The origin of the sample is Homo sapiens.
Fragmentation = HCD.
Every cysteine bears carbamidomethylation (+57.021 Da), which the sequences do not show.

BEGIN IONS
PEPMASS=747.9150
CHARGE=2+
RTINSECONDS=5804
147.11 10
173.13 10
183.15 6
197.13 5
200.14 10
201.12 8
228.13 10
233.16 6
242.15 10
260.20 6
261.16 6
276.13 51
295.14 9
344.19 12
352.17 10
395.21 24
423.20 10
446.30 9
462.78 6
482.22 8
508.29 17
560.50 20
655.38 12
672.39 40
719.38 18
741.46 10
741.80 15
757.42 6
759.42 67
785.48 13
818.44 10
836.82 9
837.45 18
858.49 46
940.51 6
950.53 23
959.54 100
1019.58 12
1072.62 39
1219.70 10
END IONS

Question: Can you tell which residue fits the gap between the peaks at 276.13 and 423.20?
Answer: Measured gap 147.07 versus residue mass 147.07: a match to phenylalanine (F).

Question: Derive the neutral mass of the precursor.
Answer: 1493.815 Da [(m/z − 1.00728) × 2].

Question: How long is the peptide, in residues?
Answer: It has 14 residues.

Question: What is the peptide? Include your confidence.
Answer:
1) AGFFLTVSPESVLK (prob. 0.99)

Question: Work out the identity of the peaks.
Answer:
* 147.11 = y1
* 173.13 = internal-TV-28
* 201.12 = internal-TV
* 233.16 = internal-FL-28
* 260.20 = y2
* 261.16 = internal-FL
* 276.13 = b3
* 295.14 = internal-FF
* 352.17 = internal-GFF
* 395.21 = a4
* 423.20 = b4
* 446.30 = y4
* 672.39 = y6
* 759.42 = y7
* 858.49 = y8
* 959.54 = y9
* 1072.62 = y10
* 1219.70 = y11

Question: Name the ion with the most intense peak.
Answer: Ion y9 is the peak at m/z 959.54: the last 9 residues (TVSPESVLK), charge 1+.

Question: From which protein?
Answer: Adenosine kinase (ADK, P55263), residues 185 to 198.

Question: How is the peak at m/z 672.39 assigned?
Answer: Assignment for m/z 672.39: y6, i.e. the last 6 residues (PESVLK), charge 1+.